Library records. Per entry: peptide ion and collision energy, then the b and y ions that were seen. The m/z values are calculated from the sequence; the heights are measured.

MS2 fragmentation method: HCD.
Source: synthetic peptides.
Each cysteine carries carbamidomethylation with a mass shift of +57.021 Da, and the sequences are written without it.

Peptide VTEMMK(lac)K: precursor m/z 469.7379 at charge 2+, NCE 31
- 738.352 (999) <y5>
- 839.400 (838) <y6>
- 609.310 (721) <y4>
- 347.229 (596) <y2>
- 201.123 (579) <b2>
- 478.269 (477) <y3>
- 147.113 (239) <y1>
- 330.166 (64) <b3>
- 592.247 (60) <b5>
- 420.204 (47) <y6^2>
- 461.206 (16) <b4>
- 305.159 (10) <y4^2>
- 792.363 (5) <b6>
- 369.680 (3) <y5^2>

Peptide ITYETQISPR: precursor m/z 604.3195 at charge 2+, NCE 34
- 993.500 (999) <y8>
- 701.394 (662) <y6>
- 830.437 (583) <y7>
- 1094.548 (480) <y9>
- 359.204 (279) <y3>
- 215.139 (260) <b2>
- 472.288 (223) <y4>
- 600.346 (214) <y5>
- 272.172 (127) <y2>
- 175.119 (100) <y1>
- 378.202 (32) <b3>
- 736.351 (23) <b6>
- 507.245 (20) <b4>
- 351.201 (14) <y6^2>

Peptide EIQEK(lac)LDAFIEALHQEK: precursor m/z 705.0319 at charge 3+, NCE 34
- 854.437 (999) <y7>
- 541.273 (633) <y4>
- 725.394 (581) <y6>
- 967.521 (574) <y8>
- 1300.653 (430) <y11>
- 1114.589 (369) <y9>
- 855.441 (300) <b14^2>
- 654.357 (290) <y5>
- 1185.626 (235) <y10>
- 243.134 (224) <b2>
- 1413.737 (192) <y12>
- 404.214 (191) <y3>
- 707.372 (167) <y12^2>
- 650.830 (165) <y11^2>
- 147.113 (147) <y1>
- 593.317 (98) <y10^2>
- 557.798 (89) <y9^2>
- 484.264 (86) <y8^2>
- 807.430 (84) <y13^2>
- 999.499 (61) <b8>
- 427.722 (56) <y7^2>
- 1259.652 (50) <b10>
- 363.201 (47) <y6^2>
- 371.193 (45) <b3>
- 928.462 (38) <b7>
- 276.155 (38) <y2>
- 871.952 (37) <y14^2>
- 1146.568 (32) <b9>
- 1613.853 (32) <y13>
- 271.140 (31) <y4^2>
- 700.351 (30) <b5>

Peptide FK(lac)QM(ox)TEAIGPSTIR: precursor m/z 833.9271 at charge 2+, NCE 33
- 175.119 (999) <y1>
- 814.478 (400) <y8>
- 630.357 (306) <y6>
- 348.192 (249) <b2>
- 1191.571 (177) <b10>
- 943.521 (144) <y9>
- 1044.568 (113) <y10>
- 743.441 (108) <y7>
- 476.250 (84) <b3>
- 288.203 (60) <y2>

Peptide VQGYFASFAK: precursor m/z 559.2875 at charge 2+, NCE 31
- 890.441 (999) <y8>
- 228.134 (524) <b2>
- 523.287 (325) <y5>
- 452.250 (302) <y4>
- 670.356 (228) <y6>
- 147.113 (204) <y1>
- 365.218 (165) <y3>
- 285.156 (155) <b3>
- 833.419 (125) <y7>
- 218.150 (124) <y2>
- 1018.499 (119) <y9>
- 335.682 (33) <y6^2>
- 417.213 (28) <y7^2>
- 509.753 (27) <y9^2>
- 595.287 (5) <b5>
- 900.425 (3) <b8>

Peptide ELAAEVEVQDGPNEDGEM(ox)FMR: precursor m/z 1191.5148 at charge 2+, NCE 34
- 175.119 (999) <y1>
- 1298.514 (879) <y11>
- 514.251 (721) <b5>
- 314.171 (567) <b3>
- 385.208 (504) <b4>
- 742.362 (502) <b7>
- 786.327 (468) <y6>
- 243.134 (327) <b2>

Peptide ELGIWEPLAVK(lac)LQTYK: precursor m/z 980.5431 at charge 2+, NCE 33
- 1232.725 (999) <y10>
- 300.155 (500) <b3>
- 852.483 (320) <y6>
- 652.366 (251) <y5>
- 1361.767 (214) <y11>
- 1547.847 (206) <y12>
- 1022.588 (202) <y8>
- 951.551 (197) <y7>
- 539.282 (148) <y4>
- 243.134 (145) <b2>
- 411.224 (139) <y3>
- 728.361 (120) <b6>
- 599.319 (112) <b5>
- 413.239 (112) <b4>
- 1549.862 (74) <b13>
- 616.866 (73) <y10^2>
- 1135.672 (68) <y9>
- 147.113 (56) <y1>
- 310.176 (56) <y2>
- 938.498 (13) <b8>
- 711.406 (13) <b12^2>
- 1717.952 (12) <y14>
- 825.414 (8) <b7>